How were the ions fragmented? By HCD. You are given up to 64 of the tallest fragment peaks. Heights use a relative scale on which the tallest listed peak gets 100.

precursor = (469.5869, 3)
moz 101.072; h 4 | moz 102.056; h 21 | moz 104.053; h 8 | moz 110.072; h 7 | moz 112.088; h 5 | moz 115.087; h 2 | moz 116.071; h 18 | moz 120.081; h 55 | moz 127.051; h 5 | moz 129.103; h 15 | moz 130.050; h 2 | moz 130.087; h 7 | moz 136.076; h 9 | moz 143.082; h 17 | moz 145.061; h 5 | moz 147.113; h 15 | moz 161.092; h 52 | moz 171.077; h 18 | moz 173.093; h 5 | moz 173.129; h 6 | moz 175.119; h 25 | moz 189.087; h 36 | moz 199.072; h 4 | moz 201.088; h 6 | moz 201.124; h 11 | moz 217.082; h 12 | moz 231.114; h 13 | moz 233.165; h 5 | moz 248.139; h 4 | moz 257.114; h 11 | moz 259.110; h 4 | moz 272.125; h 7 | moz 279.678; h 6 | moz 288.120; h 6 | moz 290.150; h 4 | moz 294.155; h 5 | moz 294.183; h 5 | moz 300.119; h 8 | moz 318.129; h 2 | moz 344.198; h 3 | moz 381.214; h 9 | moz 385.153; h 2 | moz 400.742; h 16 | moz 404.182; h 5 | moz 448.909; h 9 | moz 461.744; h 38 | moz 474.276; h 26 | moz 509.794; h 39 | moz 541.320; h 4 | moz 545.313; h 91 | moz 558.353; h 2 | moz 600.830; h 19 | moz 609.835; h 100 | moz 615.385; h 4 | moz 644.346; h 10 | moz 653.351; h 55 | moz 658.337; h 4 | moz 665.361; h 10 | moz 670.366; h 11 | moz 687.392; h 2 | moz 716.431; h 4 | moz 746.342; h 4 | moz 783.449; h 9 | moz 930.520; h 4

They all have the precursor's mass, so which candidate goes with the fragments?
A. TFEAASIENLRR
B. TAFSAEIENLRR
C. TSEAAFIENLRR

Pick C, TSEAAFIENLRR.

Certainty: near certain, 99%
Peak labels: 175.119 (y1); 558.353 (y4); 279.678 (y4^2+); 687.392 (y5); 344.198 (y5^2+); 400.742 (y6^2+); 474.276 (y7^2+); 509.794 (y8^2+); 545.313 (y9^2+); 609.835 (y10^2+); 653.351 (y11^2+); 189.087 (b2); 318.129 (b3); 541.320 (y4-17); 670.366 (y5-17); 783.449 (y6-17); 930.520 (y7-17); 600.830 (y10-18^2+); 644.346 (y11-18^2+); 171.077 (b2-18); 300.119 (b3-18); 161.092 (a2); 115.087 (internal AA-28); 143.082 (internal AA); 173.093 (internal EA-28); 199.072 (internal SE-18); 201.088 (internal EA); 217.082 (internal SE); 272.125 (internal EAA); 288.120 (internal SEA); 290.150 (internal AAF); 102.056 (E immonium); 112.088 (R-17 immonium); 120.081 (F immonium)